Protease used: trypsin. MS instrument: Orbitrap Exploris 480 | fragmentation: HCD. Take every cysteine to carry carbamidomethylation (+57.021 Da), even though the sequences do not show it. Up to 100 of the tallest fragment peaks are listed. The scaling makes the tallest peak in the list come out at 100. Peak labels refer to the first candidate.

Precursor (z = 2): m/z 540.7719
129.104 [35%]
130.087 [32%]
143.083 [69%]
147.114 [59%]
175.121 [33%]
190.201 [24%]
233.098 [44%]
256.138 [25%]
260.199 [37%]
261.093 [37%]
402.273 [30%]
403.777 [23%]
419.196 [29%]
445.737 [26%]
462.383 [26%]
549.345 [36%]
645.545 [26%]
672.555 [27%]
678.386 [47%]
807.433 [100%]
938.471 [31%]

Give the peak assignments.
y1 at 147.114 | y2 at 260.199 | y4 at 402.273 | y5 at 549.345 | y6 at 678.386 | y7 at 807.433 | y8 at 938.471 | b2 at 143.083 | y1-H2O at 129.104 | y1-NH3 at 130.087 | internal ME-CO at 233.098 | internal ME at 261.093 | internal EFAA at 419.196

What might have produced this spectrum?
AAMEEFAAIK - very strong

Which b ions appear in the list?
b2.

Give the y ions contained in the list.
y1, y2, y4, y5, y6, y7 and y8.